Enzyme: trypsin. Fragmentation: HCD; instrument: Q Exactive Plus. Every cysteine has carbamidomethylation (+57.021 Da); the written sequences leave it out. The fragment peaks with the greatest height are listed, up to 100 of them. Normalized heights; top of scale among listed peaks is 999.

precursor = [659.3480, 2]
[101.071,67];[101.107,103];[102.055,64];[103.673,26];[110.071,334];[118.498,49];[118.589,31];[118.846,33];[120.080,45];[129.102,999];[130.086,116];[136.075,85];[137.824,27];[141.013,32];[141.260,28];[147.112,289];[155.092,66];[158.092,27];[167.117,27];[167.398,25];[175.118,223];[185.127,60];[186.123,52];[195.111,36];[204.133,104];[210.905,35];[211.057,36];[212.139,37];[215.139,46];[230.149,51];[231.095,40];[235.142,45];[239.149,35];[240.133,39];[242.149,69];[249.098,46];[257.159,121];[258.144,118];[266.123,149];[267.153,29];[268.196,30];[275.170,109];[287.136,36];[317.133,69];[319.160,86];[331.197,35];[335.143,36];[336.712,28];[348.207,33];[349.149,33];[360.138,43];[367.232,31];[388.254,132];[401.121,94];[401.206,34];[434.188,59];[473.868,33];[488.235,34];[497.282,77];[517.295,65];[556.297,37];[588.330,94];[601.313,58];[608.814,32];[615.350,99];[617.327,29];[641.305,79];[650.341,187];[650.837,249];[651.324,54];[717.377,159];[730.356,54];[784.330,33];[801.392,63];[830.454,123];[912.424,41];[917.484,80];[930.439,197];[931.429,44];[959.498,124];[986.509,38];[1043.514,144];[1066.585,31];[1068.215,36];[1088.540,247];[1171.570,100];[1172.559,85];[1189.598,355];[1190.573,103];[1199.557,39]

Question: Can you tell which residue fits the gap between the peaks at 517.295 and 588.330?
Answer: That is a gap of 71.035, so it matches alanine (A) (residue mass 71.037).

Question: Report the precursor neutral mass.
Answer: M = (m/z − 1.00728) × 2 = 1316.681 Da.

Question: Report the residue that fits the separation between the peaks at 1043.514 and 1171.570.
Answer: gap=128.056; residue=glutamine (Q); residue mass=128.059

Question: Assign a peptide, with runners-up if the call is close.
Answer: KTEELEAELQK
Conf.: 0.99

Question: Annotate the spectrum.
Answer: [(101.07, "imm(Q)"), (101.11, "a1"), (102.06, "imm(E)"), (129.10, "y1-18"), (130.09, "y1-17"), (147.11, "y1"), (212.14, "b2-18"), (230.15, "b2"), (231.10, "internal TE"), (242.15, "internal LQ"), (257.16, "y2-18"), (258.14, "y2-17"), (275.17, "y2"), (331.20, "a3"), (360.14, "internal TEE"), (388.25, "y3"), (401.21, "b7^2"), (488.24, "b4"), (517.30, "y4"), (588.33, "y5"), (601.31, "b5"), (650.34, "precursor-18^2"), (650.84, "precursor-17^2"), (717.38, "y6"), (730.36, "b6"), (801.39, "b7"), (830.45, "y7"), (912.42, "b8-18"), (930.44, "b8"), (959.50, "y8"), (1043.51, "b9"), (1088.54, "y9"), (1171.57, "b10"), (1172.56, "y10-17"), (1189.60, "y10")]

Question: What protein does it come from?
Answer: Uncharacterized protein (AXG93_4242s1160, A0A176VVL7), residues 802 to 812; the same sequence is also encoded elsewhere (other genes: 1).